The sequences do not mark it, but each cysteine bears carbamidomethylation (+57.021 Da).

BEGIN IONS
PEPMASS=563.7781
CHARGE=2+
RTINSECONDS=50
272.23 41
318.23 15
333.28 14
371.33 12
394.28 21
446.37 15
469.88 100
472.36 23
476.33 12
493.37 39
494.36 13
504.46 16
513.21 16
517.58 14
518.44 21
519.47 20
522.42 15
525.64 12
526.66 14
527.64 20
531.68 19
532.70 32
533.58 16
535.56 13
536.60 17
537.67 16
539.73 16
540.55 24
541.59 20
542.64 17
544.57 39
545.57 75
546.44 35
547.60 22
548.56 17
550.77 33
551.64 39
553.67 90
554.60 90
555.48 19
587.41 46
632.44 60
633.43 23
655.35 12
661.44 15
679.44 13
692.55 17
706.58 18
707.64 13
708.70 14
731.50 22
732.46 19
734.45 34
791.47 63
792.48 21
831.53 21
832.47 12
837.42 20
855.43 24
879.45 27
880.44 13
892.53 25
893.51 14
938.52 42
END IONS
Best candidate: TSFGFDTVPR, 99%
Modifications: none
Elemental formula: C51H75N13O16
Error: -3.4 ppm
Intensity explained: 32%
Order taken from the database: T1-S2, P9-R10
Peaks accounted for: y2 at 272.23; b3-18 at 318.23; y3 at 371.33; y8^2 at 469.88; y4 at 472.36; parent-18^2 at 554.60; y5 at 587.41; b6 at 655.35; y6 at 734.45; y7 at 791.47; y7+i at 792.48; b8-18 at 837.42; b8 at 855.43; y8 at 938.52

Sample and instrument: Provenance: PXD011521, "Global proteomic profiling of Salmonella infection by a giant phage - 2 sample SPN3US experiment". Digestion: trypsin. What were the spectra measured on? LTQ Orbitrap Velos. Expect fragment mass errors of up to 0.5 m/z.